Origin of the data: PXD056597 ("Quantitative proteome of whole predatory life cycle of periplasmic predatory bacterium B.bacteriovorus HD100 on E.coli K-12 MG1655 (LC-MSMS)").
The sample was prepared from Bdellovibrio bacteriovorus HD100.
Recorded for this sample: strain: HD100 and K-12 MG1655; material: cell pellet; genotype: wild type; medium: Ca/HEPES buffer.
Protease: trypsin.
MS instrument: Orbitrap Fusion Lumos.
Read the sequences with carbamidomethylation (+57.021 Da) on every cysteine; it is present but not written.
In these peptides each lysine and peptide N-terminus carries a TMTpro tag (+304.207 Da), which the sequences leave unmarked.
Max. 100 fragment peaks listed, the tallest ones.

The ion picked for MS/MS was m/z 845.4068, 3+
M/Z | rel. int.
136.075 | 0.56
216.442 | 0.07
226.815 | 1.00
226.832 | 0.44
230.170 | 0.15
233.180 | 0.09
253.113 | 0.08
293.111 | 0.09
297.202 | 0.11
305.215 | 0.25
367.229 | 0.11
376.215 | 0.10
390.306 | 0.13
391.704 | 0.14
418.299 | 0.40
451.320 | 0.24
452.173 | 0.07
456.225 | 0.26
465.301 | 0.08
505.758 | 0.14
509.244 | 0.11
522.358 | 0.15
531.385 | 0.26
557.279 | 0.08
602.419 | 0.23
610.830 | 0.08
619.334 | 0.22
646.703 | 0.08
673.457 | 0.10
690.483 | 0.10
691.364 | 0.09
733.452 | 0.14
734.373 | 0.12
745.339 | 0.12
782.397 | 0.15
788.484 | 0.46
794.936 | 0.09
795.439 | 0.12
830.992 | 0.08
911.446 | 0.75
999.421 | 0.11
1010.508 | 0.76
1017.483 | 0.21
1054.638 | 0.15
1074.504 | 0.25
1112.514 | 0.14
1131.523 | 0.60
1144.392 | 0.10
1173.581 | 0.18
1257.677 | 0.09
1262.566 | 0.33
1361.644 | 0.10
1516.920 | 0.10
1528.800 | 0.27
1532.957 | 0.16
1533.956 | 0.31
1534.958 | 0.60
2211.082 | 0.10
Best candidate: EQGYEVYVMGGPGEETLSER 99%
Modified residues: only the fixed ones
Molecular formula: C103[13C]7H169N25[15N]2O39S
Precursor error: +0.7 ppm
Bonds covered: 10 of 19
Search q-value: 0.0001
Source protein: ADP-heptose:LPS heptosyltransferase II (rfaF, Q6MMW9)
Stretches of unproven order: E1-G3, P12-E14, E15-R20
Explained peaks:
y(6) 734.37
y(9) +PGE 1017.48
y(9) 2+ 509.24
y(10) +G 1074.50
y(11) +G 1131.52
y(12) +M 1262.57
y(13) +V 1361.64
b(3) +EQG 619.33
b(4) +Y 782.40
b(5) +E 911.45
b(6) +V 1010.51
b(7) +Y 1173.58
imm(Y) 136.08
cleaved tag 305.22